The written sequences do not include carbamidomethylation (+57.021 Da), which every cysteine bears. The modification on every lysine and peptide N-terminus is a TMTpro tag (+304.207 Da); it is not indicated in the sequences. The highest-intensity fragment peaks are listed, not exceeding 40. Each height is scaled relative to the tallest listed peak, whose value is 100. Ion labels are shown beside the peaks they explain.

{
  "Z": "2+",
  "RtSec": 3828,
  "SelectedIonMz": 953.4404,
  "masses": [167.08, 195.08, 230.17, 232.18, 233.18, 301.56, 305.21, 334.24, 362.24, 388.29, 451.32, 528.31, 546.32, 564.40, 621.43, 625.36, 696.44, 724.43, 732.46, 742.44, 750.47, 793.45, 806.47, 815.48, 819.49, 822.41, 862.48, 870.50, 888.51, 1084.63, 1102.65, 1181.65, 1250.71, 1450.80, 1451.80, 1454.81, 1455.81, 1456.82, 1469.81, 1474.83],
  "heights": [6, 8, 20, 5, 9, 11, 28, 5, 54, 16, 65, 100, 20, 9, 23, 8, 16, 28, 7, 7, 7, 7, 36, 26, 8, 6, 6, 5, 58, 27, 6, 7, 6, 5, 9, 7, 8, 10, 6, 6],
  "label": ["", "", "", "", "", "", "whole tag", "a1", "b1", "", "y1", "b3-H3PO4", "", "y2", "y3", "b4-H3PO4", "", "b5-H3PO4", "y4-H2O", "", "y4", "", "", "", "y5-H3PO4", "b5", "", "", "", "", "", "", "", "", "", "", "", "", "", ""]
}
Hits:
1) GPS(ph)PVS(ph)S(ph)EGIK (likely)

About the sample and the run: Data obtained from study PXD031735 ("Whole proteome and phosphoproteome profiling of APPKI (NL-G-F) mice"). Source organism: Mus musculus. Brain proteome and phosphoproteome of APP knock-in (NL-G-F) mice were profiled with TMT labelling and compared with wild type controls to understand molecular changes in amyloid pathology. Recorded for this sample: material: brain. Peptides were generated by digestion with trypsin. Fragment spectra were generated by HCD and measured on Q Exactive HF.